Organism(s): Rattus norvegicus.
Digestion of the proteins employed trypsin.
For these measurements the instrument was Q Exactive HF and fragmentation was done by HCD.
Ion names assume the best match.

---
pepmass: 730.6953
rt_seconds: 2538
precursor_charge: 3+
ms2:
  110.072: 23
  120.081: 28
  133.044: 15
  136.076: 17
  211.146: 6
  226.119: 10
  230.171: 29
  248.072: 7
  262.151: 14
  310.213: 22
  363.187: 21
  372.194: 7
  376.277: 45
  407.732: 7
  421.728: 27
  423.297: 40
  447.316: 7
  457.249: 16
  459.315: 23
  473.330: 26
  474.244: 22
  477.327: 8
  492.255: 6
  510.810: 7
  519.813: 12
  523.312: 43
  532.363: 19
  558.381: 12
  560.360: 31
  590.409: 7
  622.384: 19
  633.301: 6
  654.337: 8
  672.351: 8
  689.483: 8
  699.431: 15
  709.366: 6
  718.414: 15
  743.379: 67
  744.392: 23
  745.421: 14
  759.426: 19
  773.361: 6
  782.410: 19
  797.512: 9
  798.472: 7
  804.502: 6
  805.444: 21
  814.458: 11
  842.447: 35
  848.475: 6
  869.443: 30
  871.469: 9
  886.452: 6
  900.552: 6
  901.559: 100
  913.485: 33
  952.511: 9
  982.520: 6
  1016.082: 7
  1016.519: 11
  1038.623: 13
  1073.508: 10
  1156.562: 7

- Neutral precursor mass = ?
  Neutral mass: 2189.064 Da; formula: (m/z − 1.00728) × 3.

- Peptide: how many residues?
  Residue count: 15.

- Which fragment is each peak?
  120.08 [immonium F]; 133.04 [immonium C(cam)]; 230.17 [tag ion]; 376.28 [y1]; 459.32 [y2-CH4SO]; 474.24 [b2]; 523.31 [y2]; 558.38 [y3-CH4SO]; 622.38 [y3]; 654.34 [b4-H2O]; 709.37 [precursor-CH4SO+++]; 718.41 [y4-CH4SO]; 743.38 [b5]; 782.41 [y4]; 805.44 [y5-CH4SO]; 814.46 [a6]; 842.45 [b6]; 869.44 [y5]; 913.49 [b7]; 952.51 [y6-CH4SO]; 1016.52 [y6]; 1073.51 [b8]; 1156.56 [b9-H2O]

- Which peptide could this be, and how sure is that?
  [TMT6plex]-EDPTAVAC[Carbamidomethyl]TFSC[Carbamidomethyl]VM[Oxidation]K[TMT6plex] 0.99